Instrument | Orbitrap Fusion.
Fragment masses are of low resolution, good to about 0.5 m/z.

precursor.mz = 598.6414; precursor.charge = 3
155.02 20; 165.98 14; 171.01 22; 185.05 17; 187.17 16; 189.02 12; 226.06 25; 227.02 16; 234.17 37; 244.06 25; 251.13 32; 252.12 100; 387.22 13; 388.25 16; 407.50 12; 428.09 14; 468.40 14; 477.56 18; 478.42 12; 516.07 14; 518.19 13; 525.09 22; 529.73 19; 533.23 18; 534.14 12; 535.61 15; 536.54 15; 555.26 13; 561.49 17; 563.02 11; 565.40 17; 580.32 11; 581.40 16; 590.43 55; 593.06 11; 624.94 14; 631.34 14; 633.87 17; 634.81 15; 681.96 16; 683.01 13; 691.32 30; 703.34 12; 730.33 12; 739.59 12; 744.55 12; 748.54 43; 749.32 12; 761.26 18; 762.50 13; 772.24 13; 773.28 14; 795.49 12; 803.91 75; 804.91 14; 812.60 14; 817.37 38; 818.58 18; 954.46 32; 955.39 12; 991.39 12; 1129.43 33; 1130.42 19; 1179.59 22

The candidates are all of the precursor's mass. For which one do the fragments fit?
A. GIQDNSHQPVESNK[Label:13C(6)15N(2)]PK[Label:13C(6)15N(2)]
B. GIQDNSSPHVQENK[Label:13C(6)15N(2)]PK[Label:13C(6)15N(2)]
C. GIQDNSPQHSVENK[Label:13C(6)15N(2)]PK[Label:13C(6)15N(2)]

Final answer: C, GIQDNSPQHSVENK[Label:13C(6)15N(2)]PK[Label:13C(6)15N(2)].

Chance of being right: 99%
Identified fragments: y1 155.02, b2 171.01, y2-H2O 234.17, y2 252.12, y3 388.25, y8^2 477.56, y10^2 590.43, y11-H2O^2 624.94, y5 631.34, y11^2 633.87, y12-H2O^2 681.96, y12^2 691.32, y6 730.33, y13^2 748.54, y14^2 812.60, y7 817.37, y8 954.46, y8 13C 955.39, y10 1179.59